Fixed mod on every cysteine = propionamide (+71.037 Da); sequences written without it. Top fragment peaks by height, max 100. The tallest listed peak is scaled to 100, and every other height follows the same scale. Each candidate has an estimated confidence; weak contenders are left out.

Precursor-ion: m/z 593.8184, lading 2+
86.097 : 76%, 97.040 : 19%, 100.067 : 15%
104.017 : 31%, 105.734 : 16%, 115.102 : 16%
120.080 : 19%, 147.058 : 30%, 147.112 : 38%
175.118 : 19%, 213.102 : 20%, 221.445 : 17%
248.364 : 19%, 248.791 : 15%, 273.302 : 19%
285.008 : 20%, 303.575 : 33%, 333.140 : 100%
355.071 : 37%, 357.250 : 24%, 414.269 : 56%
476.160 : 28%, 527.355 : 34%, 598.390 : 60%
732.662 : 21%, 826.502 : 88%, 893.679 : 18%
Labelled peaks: imm. L/I = 86.097, a1 = 147.058, y1 = 147.112, a2 = 333.140, y3 = 357.250, y4 = 414.269, b3 = 476.160, y5 = 527.355, y6 = 598.390, y8 = 826.502
Interpretation: CWDIALGPLK, 99%
Theoretical neutral mass: 1185.6216 Da; Precursor mass error: +0.5 ppm; Share of listed intensity explained: 60%; Backbone bonds with an ion: 7 of 9; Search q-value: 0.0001; Source protein: ER membrane protein complex subunit 4 (EMC4, Q3T0K8); Position in protein: 69-78; Species: Bos taurus; Stretches of unproven order: C1-W2, P8-L9

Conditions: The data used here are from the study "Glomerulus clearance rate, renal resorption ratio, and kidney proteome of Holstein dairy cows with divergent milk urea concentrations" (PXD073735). The sample was taken from Bos taurus. Conditions of this sample: strain: German Holstein; material: kidney cortex and medulla; medium: total mixed ration, 15% crude protein. Digestion: trypsin. Spectra were acquired on Q Exactive HF.